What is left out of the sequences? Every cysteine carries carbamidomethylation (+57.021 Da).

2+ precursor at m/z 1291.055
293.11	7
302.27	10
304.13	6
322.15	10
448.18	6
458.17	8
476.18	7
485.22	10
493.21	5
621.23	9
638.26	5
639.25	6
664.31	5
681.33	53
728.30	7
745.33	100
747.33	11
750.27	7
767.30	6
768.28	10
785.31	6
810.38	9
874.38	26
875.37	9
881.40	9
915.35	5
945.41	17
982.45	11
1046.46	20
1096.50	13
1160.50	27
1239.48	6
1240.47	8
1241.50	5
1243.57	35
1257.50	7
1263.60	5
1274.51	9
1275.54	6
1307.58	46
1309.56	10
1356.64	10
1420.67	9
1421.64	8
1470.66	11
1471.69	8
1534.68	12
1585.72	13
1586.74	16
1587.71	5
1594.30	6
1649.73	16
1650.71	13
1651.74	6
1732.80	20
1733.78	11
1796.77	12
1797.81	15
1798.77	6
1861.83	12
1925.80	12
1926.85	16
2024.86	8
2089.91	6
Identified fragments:
mz,ion
322.15,y(2)
485.22,y(3)
745.33,y(5)
874.38,y(6)
945.41,y(7)
1046.46,y(8)
1160.50,y(9)
1307.58,y(10)
1420.67,y(11)
1534.68,y(12)
1649.73,y(13)
1796.77,y(14)
1925.80,y(15)
493.21,b(5)
785.31,b(7)
1274.51,b(11)
681.33,y(5)-64
728.30,y(5)-17
810.38,y(6)-64
1096.50,y(9)-64
1243.57,y(10)-64
1585.72,y(13)-64
1732.80,y(14)-64
1861.83,y(15)-64
476.18,b(5)-17
638.26,b(6)-18
639.25,b(6)-17
767.30,b(7)-18
768.28,b(7)-17
915.35,b(8)-17
1257.50,b(11)-17
293.11,internal YE
Call: GNYGTYEFDNIFNTAEPYYM(+15.99)R (confident, 99%)
Modifications: oxidation on M20
Calculated monoisotopic mass: 2580.0904 Da
Intensity explained: 66%
Cleavages seen: 14 of 20
Organism: Ectocarpus siliculosus

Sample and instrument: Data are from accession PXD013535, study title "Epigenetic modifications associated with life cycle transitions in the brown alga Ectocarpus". Species: Ectocarpus siliculosus. The study surveys histone post-translational modifications in the brown alga Ectocarpus by mass spectrometry of gel-purified histones. It combines this census with ChIP-seq and RNA-seq of sporophyte and gametophyte generations to relate histone marks to generation-biased gene expression. The deposited runs are identification runs. Sample details: strain: Ec32; material: histones from isolated nuclei; extract: acid-extracted histones, SDS-PAGE gel band, protease digest. Digestion enzyme: trypsin. Fragment spectra were generated by HCD and measured on Q Exactive HF-X.